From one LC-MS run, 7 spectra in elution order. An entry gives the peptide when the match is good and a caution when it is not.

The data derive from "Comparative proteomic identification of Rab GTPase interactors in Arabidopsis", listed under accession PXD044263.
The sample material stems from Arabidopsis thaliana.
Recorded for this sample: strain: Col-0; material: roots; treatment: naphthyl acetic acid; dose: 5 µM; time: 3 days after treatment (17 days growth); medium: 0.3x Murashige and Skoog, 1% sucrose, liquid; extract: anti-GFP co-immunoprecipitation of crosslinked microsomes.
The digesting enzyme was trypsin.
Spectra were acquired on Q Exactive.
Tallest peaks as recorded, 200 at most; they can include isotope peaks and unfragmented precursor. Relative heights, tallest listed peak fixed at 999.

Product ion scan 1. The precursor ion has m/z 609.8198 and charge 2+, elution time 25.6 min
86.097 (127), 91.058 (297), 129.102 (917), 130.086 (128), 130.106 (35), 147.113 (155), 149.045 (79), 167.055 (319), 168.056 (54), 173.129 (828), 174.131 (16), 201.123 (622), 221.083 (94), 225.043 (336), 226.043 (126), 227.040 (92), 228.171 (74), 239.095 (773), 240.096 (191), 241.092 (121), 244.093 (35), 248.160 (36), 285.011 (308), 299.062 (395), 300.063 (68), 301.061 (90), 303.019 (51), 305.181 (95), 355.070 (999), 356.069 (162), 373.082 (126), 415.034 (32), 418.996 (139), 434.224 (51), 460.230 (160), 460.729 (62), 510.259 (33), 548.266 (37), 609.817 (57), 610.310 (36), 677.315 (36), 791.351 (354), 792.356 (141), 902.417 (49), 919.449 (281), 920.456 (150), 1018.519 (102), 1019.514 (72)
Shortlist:
  SLVKNENEGTK [99%]
Molecular formula: C50H87N15O20; Theoretical neutral mass: 1217.6252 Da; Stretches of unproven order: S1-L2
Annotated peaks: [(86.10, "Imm-L/I"), (129.10, "y1-H2O"), (130.09, "y1-NH3"), (130.11, "y1-H2O iso1"), (147.11, "y1"), (173.13, "a2"), (174.13, "a2 iso1"), (201.12, "b2"), (248.16, "y2"), (305.18, "y3"), (434.22, "y4"), (460.23, "y8^2+"), (460.73, "y8^2+ iso1"), (548.27, "y5"), (609.82, "precursor^2+"), (677.32, "y6"), (791.35, "y7"), (792.36, "y7 iso1"), (902.42, "y8-NH3"), (919.45, "y8"), (920.46, "y8 iso1"), (1018.52, "y9"), (1019.51, "y9 iso1")]

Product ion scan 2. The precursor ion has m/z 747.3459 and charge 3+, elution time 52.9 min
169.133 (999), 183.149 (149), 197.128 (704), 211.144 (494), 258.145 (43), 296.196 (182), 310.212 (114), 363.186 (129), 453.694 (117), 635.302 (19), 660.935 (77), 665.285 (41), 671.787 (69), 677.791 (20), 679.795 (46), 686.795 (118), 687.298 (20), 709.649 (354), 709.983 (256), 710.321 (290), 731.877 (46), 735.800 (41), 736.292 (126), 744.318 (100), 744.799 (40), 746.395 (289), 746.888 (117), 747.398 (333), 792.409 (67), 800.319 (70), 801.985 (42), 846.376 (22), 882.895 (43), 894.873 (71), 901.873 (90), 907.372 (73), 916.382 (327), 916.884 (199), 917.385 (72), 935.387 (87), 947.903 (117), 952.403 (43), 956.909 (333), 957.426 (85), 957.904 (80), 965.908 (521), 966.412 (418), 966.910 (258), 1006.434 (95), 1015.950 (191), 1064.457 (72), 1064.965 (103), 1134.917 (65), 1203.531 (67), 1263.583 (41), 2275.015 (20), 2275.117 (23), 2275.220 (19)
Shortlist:
  IPVVSQEDAPSGETTSQLSEK, carrying a calcium ion in place of two protons (+37.947 Da) at an undetermined site [40%]
Annotated peaks: [(183.15, "a2"), (211.14, "b2"), (258.15, "y2-H2O"), (296.20, "internal PVV"), (310.21, "b3"), (363.19, "y3"), (709.65, "y20^3+"), (709.98, "y20^3+ iso1"), (710.32, "y20^3+ iso2"), (735.80, "y14-NH3^2+"), (744.32, "y14^2+"), (792.41, "y7"), (800.32, "y15-NH3^2+"), (907.37, "y17-H2O^2+"), (916.38, "y17^2+"), (916.88, "y17^2+ iso1"), (917.39, "y17^2+ iso2"), (956.91, "y18-H2O^2+"), (965.91, "y18^2+"), (966.41, "y18^2+ iso1"), (966.91, "y18^2+ iso2"), (1006.43, "y19-H2O^2+"), (1263.58, "y12")]

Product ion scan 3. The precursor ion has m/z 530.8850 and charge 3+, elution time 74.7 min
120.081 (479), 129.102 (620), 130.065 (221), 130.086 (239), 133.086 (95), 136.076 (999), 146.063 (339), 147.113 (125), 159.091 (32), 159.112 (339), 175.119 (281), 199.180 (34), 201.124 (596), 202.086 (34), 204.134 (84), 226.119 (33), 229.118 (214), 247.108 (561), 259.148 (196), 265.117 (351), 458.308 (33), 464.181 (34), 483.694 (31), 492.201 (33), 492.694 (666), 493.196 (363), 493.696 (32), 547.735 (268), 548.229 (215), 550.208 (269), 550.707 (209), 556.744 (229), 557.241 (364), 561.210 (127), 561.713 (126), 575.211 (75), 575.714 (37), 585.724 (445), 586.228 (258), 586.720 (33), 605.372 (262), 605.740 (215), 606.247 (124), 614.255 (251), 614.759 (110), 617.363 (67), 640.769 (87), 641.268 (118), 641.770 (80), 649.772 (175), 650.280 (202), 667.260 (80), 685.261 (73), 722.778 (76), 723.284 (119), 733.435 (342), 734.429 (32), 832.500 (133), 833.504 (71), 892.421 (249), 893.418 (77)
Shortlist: not identified

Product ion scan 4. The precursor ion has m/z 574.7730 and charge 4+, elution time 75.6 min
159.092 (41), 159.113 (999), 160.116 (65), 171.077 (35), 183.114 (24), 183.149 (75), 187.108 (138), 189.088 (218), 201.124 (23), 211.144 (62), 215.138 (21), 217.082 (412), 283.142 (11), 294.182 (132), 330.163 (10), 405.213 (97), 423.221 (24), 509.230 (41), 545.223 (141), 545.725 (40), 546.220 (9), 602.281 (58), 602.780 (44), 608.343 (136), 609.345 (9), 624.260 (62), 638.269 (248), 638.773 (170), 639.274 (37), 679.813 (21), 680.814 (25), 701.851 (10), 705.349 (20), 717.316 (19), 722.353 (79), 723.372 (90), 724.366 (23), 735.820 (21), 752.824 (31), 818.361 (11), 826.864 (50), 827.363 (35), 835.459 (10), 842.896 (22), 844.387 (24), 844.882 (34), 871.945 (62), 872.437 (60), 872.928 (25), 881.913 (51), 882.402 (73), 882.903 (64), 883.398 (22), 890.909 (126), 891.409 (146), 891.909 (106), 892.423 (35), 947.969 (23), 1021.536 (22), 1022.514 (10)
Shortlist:
  SVSELPIMHQDWLNGKEFK, carrying a calcium ion in place of two protons (+37.947 Da) at an undetermined site [40%]
Annotated peaks: [(159.09, "Imm-W"), (159.11, "a2"), (160.12, "a2 iso1"), (183.15, "internal LP-CO"), (187.11, "b2"), (189.09, "internal SE-CO"), (211.14, "internal LP"), (217.08, "internal SE"), (294.18, "y2"), (330.16, "internal SEL"), (405.21, "y3-H2O"), (423.22, "y3"), (608.34, "y5"), (609.35, "y5 iso1"), (638.27, "b11^2+"), (638.77, "b11^2+ iso1"), (639.27, "b11^2+ iso2"), (705.35, "y6-NH3"), (717.32, "b18^3+"), (835.46, "y7"), (844.88, "b14^2+"), (881.91, "y14-H2O^2+"), (882.40, "y14-NH3^2+"), (882.90, "y14-NH3^2+ iso1"), (883.40, "y14-NH3^2+ iso2"), (890.91, "y14^2+"), (891.41, "y14^2+ iso1"), (891.91, "y14^2+ iso2"), (1021.54, "y8")]

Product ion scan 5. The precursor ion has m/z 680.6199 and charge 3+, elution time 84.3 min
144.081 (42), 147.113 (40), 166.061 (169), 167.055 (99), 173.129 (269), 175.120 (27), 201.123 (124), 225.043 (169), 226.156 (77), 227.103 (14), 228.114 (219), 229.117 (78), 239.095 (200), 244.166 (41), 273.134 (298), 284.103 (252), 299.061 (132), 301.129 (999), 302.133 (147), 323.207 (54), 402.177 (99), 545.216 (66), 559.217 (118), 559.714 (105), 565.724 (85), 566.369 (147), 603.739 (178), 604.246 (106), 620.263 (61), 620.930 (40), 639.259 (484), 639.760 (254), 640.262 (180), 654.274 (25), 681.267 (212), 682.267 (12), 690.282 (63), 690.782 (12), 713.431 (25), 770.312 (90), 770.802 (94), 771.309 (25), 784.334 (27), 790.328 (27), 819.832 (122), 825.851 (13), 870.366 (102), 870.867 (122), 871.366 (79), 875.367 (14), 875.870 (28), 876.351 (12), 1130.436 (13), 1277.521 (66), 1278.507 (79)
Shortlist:
  YHTVFDFGNEQVGFAEAA with a potassium ion in place of a proton (+37.956 Da) (unlocalised) [40%]
Annotated peaks: [(273.13, "a2"), (301.13, "b2"), (302.13, "b2 iso1"), (402.18, "b3"), (875.87, "b15^2+"), (1277.52, "y12")]

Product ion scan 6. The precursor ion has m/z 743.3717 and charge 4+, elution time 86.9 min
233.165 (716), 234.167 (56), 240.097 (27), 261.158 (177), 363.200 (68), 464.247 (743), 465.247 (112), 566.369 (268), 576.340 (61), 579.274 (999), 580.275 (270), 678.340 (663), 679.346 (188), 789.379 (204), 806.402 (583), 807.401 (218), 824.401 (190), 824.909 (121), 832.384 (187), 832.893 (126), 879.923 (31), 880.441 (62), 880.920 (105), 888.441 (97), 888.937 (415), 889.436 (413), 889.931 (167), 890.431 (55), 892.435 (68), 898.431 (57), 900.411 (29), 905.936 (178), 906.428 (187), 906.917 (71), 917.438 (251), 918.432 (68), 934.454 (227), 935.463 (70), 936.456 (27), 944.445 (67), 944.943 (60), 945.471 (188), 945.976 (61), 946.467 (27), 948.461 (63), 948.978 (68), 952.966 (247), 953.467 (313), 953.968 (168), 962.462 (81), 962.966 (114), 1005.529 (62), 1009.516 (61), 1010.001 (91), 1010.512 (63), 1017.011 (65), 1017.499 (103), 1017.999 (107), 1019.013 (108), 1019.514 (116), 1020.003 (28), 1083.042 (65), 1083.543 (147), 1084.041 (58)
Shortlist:
  FLEQQNQVLQTKWELLQQVDTSTR with a calcium ion in place of two protons (+37.947 Da) (unlocalised) [40%]
Annotated peaks: [(233.17, "a2"), (234.17, "a2 iso1"), (261.16, "b2"), (363.20, "y3"), (464.25, "y4"), (465.25, "y4 iso1"), (579.27, "y5"), (580.28, "y5 iso1"), (678.34, "y6"), (679.35, "y6 iso1"), (789.38, "y7-NH3"), (806.40, "y7"), (807.40, "y7 iso1"), (905.94, "b14^2+"), (917.44, "y8-NH3"), (934.45, "y8"), (935.46, "y8 iso1"), (962.46, "b15^2+"), (962.97, "b15^2+ iso1"), (1010.00, "b16-H2O^2+"), (1010.51, "b16-H2O^2+ iso1"), (1019.01, "b16^2+"), (1019.51, "b16^2+ iso1"), (1083.04, "b17^2+"), (1083.54, "b17^2+ iso1"), (1084.04, "b17^2+ iso2")]

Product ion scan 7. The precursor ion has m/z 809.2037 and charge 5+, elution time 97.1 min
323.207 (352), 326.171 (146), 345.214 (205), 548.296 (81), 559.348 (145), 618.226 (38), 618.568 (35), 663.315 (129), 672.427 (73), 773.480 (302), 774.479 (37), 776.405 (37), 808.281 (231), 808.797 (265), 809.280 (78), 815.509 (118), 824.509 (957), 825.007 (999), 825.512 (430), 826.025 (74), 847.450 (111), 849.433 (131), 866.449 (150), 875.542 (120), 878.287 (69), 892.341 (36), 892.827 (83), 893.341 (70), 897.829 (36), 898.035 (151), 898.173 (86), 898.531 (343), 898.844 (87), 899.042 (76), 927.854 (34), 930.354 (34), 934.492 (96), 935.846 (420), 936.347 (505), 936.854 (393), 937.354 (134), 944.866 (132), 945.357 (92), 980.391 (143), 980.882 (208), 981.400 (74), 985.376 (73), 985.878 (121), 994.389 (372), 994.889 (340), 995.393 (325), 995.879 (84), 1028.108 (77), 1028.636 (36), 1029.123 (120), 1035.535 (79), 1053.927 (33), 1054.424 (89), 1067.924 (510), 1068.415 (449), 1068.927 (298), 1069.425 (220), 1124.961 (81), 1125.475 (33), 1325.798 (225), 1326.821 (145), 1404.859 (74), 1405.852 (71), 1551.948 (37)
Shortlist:
  DC[+57.0215]GC[+57.0215]KPC[+57.0215]IC[+57.0215]TVPEVSSVFIFPPKPKDVLTITLTPK plus a calcium ion in place of two protons (+37.947 Da), site not determined [40%]
Annotated peaks: [(323.21, "internal PPK"), (345.21, "y3"), (559.35, "y5"), (618.23, "b10-NH3^2+"), (672.43, "y6"), (773.48, "y7"), (774.48, "y7 iso1"), (815.51, "y15-H2O^2+"), (824.51, "y15^2+"), (825.01, "y15^2+ iso1"), (825.51, "y15^2+ iso2"), (878.29, "b7"), (892.34, "b15-H2O^2+"), (892.83, "b15-NH3^2+"), (897.83, "y24^3+"), (898.04, "y16^2+"), (935.85, "b16-H2O^2+"), (936.35, "b16-H2O^2+ iso1"), (936.85, "b16-H2O^2+ iso2"), (937.35, "b16-H2O^2+ iso3"), (944.87, "b16^2+"), (985.38, "b17-H2O^2+"), (985.88, "b17-NH3^2+"), (994.39, "b17^2+"), (994.89, "b17^2+ iso1"), (995.39, "b17^2+ iso2"), (1028.11, "y18^2+"), (1067.92, "b18^2+"), (1325.80, "y12")]